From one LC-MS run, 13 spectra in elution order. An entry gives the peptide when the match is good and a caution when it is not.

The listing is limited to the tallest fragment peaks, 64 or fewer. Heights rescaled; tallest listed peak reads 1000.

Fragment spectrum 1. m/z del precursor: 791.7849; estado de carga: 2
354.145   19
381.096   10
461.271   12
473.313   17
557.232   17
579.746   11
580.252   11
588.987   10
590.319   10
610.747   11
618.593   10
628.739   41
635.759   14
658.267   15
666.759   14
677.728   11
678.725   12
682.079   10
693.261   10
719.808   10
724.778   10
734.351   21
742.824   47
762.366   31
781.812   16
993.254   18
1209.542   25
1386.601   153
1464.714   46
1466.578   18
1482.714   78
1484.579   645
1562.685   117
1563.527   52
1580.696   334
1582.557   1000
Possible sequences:
1. VES(ph)EES(ph)GDEEGKK, 0.90
Molecular formula: C56H93N15O34P2 | Cleavages seen: 4 of 12 | Source protein: Protein phosphatase 1 regulatory subunit 7 (PPP1R7, Q15435) | Taxon: Homo sapiens
Annotated peaks: 461.27 = y4, 590.32 = y5, 762.37 = y7, 677.73 = y11^2, 993.25 = b8, 628.74 = y11-H3PO4^2, 693.26 = y12-H3PO4^2, 1582.56 = p

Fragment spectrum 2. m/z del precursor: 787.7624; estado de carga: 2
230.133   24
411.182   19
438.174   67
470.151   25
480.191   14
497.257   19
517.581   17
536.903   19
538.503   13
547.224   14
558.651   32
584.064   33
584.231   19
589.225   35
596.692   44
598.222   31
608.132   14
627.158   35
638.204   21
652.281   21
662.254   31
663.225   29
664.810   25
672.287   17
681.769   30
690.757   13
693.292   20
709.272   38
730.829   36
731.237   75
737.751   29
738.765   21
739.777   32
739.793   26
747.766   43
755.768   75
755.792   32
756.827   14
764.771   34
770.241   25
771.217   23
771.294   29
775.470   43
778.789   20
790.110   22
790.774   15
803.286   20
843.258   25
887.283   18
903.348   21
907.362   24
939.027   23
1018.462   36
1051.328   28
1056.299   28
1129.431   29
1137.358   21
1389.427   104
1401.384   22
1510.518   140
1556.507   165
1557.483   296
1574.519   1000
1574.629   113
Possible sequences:
1. NADHS(ph)M(ox)NY(ph)QYR, 0.65
2. NADHS(ph)M(ox)NYQY(ph)R, 0.15
3. NADHSM(ox)NY(ph)QY(ph)R, 0.10
Same sequence; the site is what is uncertain.
Source protein: Interleukin enhancer-binding factor 3 (ILF3, Q12906) | Taxon: Homo sapiens
Annotated peaks for the first candidate: 709.27 = y4, 1137.36 = y7, 1389.43 = y9, 438.17 = b4, 738.77 = p-H3PO4^2, 1574.52 = p

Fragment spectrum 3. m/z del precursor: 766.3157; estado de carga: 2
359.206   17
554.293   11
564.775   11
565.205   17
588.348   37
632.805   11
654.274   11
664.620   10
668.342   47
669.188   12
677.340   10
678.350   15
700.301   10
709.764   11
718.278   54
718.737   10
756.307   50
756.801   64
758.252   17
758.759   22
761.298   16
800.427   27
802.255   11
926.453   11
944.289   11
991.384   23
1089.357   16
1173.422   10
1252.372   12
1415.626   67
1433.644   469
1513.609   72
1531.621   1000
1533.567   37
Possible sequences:
1. KPS(ph)DGS(ph)PDTKPSR, 0.90
Molecular formula: C56H96N18O28P2 | Cleavages seen: 4 of 12 | Source protein: Proline-rich protein PRCC (PRCC, Q92733) | Taxon: Homo sapiens
Annotated peaks: 359.21 = y3, 588.35 = y5, 800.43 = y7, 565.21 = b5, 944.29 = b8, 1173.42 = b10, 1531.62 = p

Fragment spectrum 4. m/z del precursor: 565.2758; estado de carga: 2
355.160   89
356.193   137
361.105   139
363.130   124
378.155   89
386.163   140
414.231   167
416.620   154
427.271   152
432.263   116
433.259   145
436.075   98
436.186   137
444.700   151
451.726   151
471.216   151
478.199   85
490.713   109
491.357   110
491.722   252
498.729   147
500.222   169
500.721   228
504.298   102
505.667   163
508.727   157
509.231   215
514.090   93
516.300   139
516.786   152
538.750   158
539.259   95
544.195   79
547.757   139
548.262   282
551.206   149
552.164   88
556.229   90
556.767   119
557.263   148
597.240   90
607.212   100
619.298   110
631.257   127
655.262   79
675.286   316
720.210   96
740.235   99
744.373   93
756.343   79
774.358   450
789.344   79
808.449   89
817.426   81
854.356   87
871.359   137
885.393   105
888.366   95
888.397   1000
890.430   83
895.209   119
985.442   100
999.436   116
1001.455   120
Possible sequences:
1. LQNVY(ph)REK, 0.99
Molecular formula: C46H77N14O17P | Cleavages seen: 5 of 7 | Source protein: NEDD8-activating enzyme E1 regulatory subunit (NAE1, Q13564) | Taxon: Homo sapiens
Annotated peaks: 432.26 = y3, 675.29 = y4, 774.36 = y5, 888.40 = y6, 444.70 = y6^2, 508.73 = y7^2, 356.19 = b3, 756.34 = y5-H2O, 871.36 = y6-NH3, 436.19 = y6-NH3^2, 999.44 = y7-NH3, 500.22 = y7-NH3^2, 556.77 = p-NH3^2, 557.26 = p-NH3^2 13C

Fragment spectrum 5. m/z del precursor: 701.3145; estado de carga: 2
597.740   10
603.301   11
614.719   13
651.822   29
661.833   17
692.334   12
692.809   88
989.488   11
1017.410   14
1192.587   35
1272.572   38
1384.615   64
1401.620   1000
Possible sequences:
1. EVRPDTQY(ph)TGR, 0.40
2. EVRPDT(ph)QYTGR, 0.10
3. EVRPDTQYT(ph)GR, 0.10
4. anything else, 0.40
Same sequence; the site is what is uncertain.
Annotated peaks for the first candidate: 1017.41 = y8, 1272.57 = y10, 692.81 = p-NH3^2, 1401.62 = p

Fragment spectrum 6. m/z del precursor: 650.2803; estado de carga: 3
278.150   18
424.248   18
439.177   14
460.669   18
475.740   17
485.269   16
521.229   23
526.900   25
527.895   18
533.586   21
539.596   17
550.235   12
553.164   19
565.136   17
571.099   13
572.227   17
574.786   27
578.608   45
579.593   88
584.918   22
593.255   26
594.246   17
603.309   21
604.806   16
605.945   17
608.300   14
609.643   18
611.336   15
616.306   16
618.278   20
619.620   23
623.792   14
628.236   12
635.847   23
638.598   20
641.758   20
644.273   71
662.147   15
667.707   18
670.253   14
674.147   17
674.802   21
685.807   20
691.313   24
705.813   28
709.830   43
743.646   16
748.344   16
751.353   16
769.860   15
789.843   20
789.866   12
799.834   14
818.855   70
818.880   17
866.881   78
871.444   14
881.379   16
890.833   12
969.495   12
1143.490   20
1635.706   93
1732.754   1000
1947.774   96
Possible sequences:
1. DTPGC(cam)ATT(ph)PPHSQASSVR, 0.70
2. DTPGC(cam)ATTPPHSQAS(ph)SVR, 0.05
3. anything else, 0.25
Same sequence; the site is what is uncertain.
Annotated peaks for the first candidate: 871.44 = y8, 623.79 = y11^2, 709.83 = y13^2, 789.84 = y14^2, 1635.71 = y15, 1732.75 = y16, 866.88 = y16^2, 475.74 = y9-H2O^2, 644.27 = p-H2O^3

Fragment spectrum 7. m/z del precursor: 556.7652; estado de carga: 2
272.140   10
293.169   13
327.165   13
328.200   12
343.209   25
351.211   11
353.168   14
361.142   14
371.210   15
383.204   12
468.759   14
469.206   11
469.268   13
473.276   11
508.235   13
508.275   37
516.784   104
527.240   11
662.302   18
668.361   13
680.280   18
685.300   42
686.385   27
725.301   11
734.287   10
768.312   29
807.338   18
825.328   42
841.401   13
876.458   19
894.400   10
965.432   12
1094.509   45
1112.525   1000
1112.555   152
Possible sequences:
1. RDVGPY(ph)GIR, 0.90
Molecular formula: C45H74N15O16P | Cleavages seen: 5 of 8 | Source protein: Nucleosome-remodeling factor subunit BPTF (BPTF, Q12830) | Taxon: Homo sapiens
Annotated peaks: 685.30 = y5, 841.40 = y7, 272.14 = b2, 371.21 = b3, 768.31 = b6, 825.33 = b7, 328.20 = y3-NH3, 725.30 = y6-NH3, 807.34 = b7-H2O, 343.21 = a3, 1112.53 = p

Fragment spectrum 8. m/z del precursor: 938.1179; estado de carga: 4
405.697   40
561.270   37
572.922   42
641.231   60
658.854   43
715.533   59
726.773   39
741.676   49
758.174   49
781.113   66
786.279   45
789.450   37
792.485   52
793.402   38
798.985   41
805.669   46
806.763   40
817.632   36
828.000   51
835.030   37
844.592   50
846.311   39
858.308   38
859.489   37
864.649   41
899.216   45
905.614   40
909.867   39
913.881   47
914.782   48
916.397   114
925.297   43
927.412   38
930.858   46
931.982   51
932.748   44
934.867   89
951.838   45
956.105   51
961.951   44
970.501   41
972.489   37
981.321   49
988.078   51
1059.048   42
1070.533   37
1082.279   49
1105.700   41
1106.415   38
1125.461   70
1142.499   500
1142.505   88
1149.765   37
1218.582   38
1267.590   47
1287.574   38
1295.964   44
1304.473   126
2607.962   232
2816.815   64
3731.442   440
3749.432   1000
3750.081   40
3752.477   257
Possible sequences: unidentified

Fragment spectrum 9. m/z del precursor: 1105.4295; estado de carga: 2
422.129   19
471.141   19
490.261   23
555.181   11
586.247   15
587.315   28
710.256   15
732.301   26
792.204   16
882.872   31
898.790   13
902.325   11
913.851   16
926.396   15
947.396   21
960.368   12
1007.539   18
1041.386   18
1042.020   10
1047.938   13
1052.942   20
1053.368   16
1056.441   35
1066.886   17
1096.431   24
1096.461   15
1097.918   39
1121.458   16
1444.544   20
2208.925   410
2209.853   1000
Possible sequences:
1. DGS(ph)KSEDELDQAST(ph)PTDVR, 0.40
2. DGSKS(ph)EDELDQAST(ph)PTDVR, 0.20
3. DGS(ph)KSEDELDQAS(ph)TPTDVR, 0.15
4. DGSKS(ph)EDELDQAS(ph)TPTDVR, 0.10
Same sequence; the site is what is uncertain.
Source protein: G1/S-specific cyclin-D2 (CCND2, P30279) | Taxon: Homo sapiens
Annotated peaks for the first candidate: 490.26 = y4, 587.32 = y5, 926.40 = y8, 555.18 = b5, 1041.39 = b9, 586.25 = b6-H3PO4, 902.33 = b16-H2O^2, 1056.44 = p-H3PO4^2, 1096.43 = p-H2O^2, 2209.85 = p

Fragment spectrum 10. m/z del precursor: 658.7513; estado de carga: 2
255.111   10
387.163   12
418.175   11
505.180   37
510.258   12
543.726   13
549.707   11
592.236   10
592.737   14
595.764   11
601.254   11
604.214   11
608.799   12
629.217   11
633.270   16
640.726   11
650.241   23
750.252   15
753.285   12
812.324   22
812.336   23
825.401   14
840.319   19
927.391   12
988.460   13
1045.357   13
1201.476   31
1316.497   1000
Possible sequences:
1. DRDYFDY(ph)SR, 0.90
Molecular formula: C54H74N15O22P | Cleavages seen: 4 of 8 | Source protein: Pre-mRNA-splicing factor CWC22 homolog (CWC22, Q9HCG8) | Taxon: Homo sapiens
Annotated peaks: 505.18 = y3, 1045.36 = y7, 1201.48 = y8, 387.16 = b3, 812.32 = b6, 750.25 = y5-NH3, 592.24 = y8-H2O^2, 255.11 = b2-NH3, 650.24 = p-NH3^2, 1316.50 = p, 592.74 = y8-H2O^2 13C

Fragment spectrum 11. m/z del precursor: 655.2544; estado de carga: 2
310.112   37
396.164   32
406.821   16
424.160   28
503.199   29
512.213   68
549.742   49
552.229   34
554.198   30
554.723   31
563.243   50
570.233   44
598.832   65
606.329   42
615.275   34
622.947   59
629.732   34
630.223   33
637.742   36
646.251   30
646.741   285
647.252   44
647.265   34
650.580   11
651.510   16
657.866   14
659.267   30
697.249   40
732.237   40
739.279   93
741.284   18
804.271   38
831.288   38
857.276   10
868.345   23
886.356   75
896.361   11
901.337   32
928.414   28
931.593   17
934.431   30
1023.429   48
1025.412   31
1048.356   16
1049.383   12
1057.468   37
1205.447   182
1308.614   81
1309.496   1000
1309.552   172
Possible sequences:
1. NGDHFSY(ph)FSR, 0.85
2. anything else, 0.15
Molecular formula: C55H73N16O20P | Cleavages seen: 4 of 9 | Source protein: DNA ligase 3 (LIG3, P49916) | Taxon: Homo sapiens
Annotated peaks: 739.28 = y5, 886.36 = y6, 1023.43 = y7, 512.21 = y7^2, 424.16 = b4, 1048.36 = b8, 868.35 = y6-H2O, 503.20 = y7-H2O^2, 554.20 = b5-NH3, 396.16 = a4, 646.25 = p-H2O^2, 646.74 = p-NH3^2

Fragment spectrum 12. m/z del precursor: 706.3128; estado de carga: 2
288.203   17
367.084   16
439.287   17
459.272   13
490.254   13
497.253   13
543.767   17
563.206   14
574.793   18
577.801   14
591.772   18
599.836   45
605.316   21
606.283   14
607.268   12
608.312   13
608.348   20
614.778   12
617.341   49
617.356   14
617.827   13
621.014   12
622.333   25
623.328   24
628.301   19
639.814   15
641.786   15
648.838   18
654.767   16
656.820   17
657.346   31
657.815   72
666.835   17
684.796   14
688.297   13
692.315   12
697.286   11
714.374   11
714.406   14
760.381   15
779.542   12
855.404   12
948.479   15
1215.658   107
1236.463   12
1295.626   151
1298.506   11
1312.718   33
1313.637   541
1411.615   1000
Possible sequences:
1. LRS(ph)VSS(ph)YGNIR, 0.35
2. LRSVS(ph)S(ph)YGNIR, 0.25
3. LRS(ph)VS(ph)SYGNIR, 0.25
4. anything else, 0.15
Same sequence; the site is what is uncertain.
Source protein: Regulatory-associated protein of mTOR (RPTOR, Q8N122) | Taxon: Homo sapiens
Annotated peaks for the first candidate: 288.20 = y2, 459.27 = y4, 622.33 = y5, 1298.51 = y10, 605.32 = y5-NH3, 563.21 = y9-NH3^2, 692.32 = b6-H3PO4, 1411.62 = p

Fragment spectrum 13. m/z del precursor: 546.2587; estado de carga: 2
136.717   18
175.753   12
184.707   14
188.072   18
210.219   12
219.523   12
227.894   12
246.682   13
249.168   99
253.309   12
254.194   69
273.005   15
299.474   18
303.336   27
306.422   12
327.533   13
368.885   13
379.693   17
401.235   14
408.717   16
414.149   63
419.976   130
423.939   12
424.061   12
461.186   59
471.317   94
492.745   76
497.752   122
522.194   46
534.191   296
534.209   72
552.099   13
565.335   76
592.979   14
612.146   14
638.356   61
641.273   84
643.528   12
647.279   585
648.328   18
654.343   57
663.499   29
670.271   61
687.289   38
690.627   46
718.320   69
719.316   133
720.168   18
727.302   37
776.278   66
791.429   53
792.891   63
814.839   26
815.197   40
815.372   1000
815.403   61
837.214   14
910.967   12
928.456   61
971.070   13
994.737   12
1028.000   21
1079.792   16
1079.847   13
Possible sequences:
1. YLPALGY(ph)SK, 0.90
Molecular formula: C49H75N10O16P | Cleavages seen: 4 of 8 | Source protein: Tyrosine--tRNA ligase, cytoplasmic (YARS1, P54577) | Taxon: Homo sapiens
Annotated peaks: 647.28 = y5, 718.32 = y6, 815.37 = y7, 928.46 = y8

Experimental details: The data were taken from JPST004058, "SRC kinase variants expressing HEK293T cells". The sample derives from Homo sapiens. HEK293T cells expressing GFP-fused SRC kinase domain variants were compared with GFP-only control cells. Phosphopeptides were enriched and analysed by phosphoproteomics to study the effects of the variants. Recorded for this sample: strain: HEK293T; material: cell lysate; extract: TiO2 phosphopeptide enrichment. Protein digestion was performed with trypsin.